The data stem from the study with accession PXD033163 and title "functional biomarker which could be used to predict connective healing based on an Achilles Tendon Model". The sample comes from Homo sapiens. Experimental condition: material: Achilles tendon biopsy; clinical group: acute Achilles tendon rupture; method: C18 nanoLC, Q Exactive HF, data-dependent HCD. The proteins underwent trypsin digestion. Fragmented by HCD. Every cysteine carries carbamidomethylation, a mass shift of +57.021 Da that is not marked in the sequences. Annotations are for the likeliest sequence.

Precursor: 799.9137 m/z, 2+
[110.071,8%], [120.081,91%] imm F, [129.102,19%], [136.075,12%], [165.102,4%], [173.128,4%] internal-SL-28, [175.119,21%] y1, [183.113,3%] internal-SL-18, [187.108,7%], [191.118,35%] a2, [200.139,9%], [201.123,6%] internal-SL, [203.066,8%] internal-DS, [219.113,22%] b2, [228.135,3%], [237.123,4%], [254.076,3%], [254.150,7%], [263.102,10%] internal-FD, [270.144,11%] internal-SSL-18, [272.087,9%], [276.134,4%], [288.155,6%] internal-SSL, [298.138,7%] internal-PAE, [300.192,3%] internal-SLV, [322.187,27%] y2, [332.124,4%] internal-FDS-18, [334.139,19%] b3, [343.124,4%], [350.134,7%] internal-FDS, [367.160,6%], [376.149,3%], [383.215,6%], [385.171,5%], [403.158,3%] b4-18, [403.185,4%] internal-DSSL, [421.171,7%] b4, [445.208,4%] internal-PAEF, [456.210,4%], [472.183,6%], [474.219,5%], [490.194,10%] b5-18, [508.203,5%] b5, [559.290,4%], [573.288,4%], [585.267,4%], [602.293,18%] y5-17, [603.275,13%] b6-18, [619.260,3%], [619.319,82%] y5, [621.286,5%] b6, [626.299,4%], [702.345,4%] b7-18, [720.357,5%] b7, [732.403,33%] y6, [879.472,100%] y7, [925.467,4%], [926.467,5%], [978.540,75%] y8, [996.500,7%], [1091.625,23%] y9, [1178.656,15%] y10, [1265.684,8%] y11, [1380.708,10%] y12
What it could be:
#1 AFDSSLVFIPAEFR	0.99
Modified residues: none
Bond coverage: 10 of 13
Termini: one end was not made by the enzyme
Order not shown by the fragments: A1-F2, P10-E12